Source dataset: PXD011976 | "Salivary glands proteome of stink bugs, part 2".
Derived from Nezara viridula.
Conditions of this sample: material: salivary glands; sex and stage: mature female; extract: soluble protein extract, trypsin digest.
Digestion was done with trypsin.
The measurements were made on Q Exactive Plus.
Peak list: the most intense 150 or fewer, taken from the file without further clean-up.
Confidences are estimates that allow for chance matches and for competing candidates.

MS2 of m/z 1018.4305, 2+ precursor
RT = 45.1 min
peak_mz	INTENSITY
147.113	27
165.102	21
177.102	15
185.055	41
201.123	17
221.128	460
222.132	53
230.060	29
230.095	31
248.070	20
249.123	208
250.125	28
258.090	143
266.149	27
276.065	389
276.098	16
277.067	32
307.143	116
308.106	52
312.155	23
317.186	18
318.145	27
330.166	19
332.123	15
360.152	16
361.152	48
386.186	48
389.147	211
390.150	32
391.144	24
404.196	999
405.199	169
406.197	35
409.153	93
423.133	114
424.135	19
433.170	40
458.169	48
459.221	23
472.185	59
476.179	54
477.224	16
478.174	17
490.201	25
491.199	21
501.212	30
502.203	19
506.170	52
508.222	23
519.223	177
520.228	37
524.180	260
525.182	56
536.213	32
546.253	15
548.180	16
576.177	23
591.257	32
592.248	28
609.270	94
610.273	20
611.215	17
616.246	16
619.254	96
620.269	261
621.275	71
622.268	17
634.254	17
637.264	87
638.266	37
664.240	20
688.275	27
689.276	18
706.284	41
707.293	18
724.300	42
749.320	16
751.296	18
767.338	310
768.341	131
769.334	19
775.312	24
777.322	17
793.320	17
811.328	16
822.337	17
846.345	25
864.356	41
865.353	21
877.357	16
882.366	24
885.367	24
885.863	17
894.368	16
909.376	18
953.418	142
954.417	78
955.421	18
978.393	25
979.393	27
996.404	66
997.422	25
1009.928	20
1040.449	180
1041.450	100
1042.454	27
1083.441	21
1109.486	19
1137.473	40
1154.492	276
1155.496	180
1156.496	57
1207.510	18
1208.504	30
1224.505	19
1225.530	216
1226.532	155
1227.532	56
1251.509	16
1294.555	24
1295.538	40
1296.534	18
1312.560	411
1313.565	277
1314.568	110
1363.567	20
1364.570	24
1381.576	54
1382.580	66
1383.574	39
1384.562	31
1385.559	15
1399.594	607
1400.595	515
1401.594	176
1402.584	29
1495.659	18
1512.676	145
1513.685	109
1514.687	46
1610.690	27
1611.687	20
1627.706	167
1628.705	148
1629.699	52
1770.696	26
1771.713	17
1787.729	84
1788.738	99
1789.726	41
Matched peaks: 147.113 y1, 201.123 int LS, 221.128 a2, 222.132 a2 13C, 230.095 int PC[Carbamidomethyl]-CO, 248.070 int C[Carbamidomethyl]D-CO, 249.123 b2, 250.125 b2 13C, 258.090 int PC[Carbamidomethyl], 276.065 int C[Carbamidomethyl]D, 277.067 int C[Carbamidomethyl]D 13C, 307.143 y2, 308.106 int FC[Carbamidomethyl], 360.152 int SSAN, 386.186 y3-H2O, 389.147 int C[Carbamidomethyl]DL, 390.150 int C[Carbamidomethyl]DL 13C, 391.144 b3-H2O, 404.196 y3, 405.199 y3 13C, 409.153 b3, 423.133 int FC[Carbamidomethyl]D, 424.135 int FC[Carbamidomethyl]D 13C, 476.179 int C[Carbamidomethyl]DLS, 501.212 y4-H2O, 506.170 b4-H2O, 519.223 y4, 520.228 y4 13C, 524.180 b4, 525.182 b4 13C, 536.213 int FC[Carbamidomethyl]DL, 609.270 a5, 610.273 a5 13C, 619.254 b5-H2O, 620.269 y5, 621.275 y5 13C, 637.264 b5, 638.266 b5 13C, 706.284 b6-H2O, 707.293 b6-H2O 13C, 724.300 b6, 767.338 y6, 768.341 y6 13C, 793.320 b7-H2O, 811.328 b7, 864.356 b8-H2O, 865.353 b8-H2O 13C, 882.366 b8, 885.367 y15-H2O 2+, 885.863 y15-H2O 2+ 13C, 894.368 y15 2+, 953.418 y7, 954.417 y7 13C, 955.421 y7 13C2, 978.393 b9-H2O, 979.393 b9-H2O 13C, 996.404 b9, 1040.449 y8, 1041.450 y8 13C, 1042.454 y8 13C2, 1083.441 b10, 1137.473 y9-NH3, 1154.492 y9, 1155.496 y9 13C, 1156.496 y9 13C2, 1207.510 y10-H2O, 1208.504 y10-NH3, 1225.530 y10, 1226.532 y10 13C, 1227.532 y10 13C2, 1251.509 b11-H2O, 1294.555 y11-H2O, 1295.538 y11-NH3, 1296.534 y11-NH3 13C, 1312.560 y11, 1313.565 y11 13C, 1314.568 y11 13C2, 1381.576 y12-H2O, 1382.580 y12-H2O 13C, 1383.574 y12-H2O 13C2, 1399.594 y12, 1400.595 y12 13C, 1401.594 y12 13C2, 1495.659 y13-NH3, 1512.676 y13, 1513.685 y13 13C, 1514.687 y13 13C2, 1610.690 y14-NH3, 1611.687 y14-NH3 13C, 1627.706 y14, 1628.705 y14 13C, 1629.699 y14 13C2, 1770.696 y15-NH3, 1771.713 y15-NH3 13C, 1787.729 y15, 1788.738 y15 13C, 1789.726 y15 13C2
Peptide matches:
1. TFC[Carbamidomethyl]DLSSANSWFTDPC[Carbamidomethyl]K [0.99]
PTMs: carbamidomethylation on C3 and carbamidomethylation on C16; Cleavages seen: 15 of 16; Source protein: SUEL-type lectin domain-containing protein (NEZAVI_LOCUS14677, A0A9P0HS40); Residues: 182-198; Protein's organism: Nezara viridula